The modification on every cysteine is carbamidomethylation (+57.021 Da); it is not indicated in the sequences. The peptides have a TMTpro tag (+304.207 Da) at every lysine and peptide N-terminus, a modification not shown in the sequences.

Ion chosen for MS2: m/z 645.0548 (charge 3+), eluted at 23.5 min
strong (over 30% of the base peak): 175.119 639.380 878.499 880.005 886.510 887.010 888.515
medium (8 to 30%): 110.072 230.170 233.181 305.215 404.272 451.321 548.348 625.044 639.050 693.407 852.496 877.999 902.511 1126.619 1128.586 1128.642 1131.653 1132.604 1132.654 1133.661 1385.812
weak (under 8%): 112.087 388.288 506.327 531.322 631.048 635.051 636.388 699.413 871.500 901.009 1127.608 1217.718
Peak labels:
ion	m/z
parent-NH3^3	639.380
y(1)	175.119
y(4)^2	404.272
intact tag	305.215
parent-H2O^3	639.050
y(10)^2	693.407
b(2)	548.348
b(8)	1126.619
y(10)	1385.812
imm R-NH3	112.087
y(8)	1217.718
b(4)-NH3	699.413
b(2)-NH3	531.322
ID: SRPAPSPESIKR
Confidence: 0.90
Molecular formula: C72[13C]14H147N21[15N]4O24 | Theoretical neutral mass: 1932.1402 Da | Matched intensity: 30% | Observed mass: 1932.143 Da | Order taken from the database: S1-R2, P3-A4, P5-E8, S9-K11

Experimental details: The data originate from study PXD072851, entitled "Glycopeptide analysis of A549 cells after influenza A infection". Experimental condition: organism: Homo sapiens; influenza A virus; strain: A549; material: cells; fraction: F13. Peptides were produced with trypsin as the protease. Acquired with HCD fragmentation.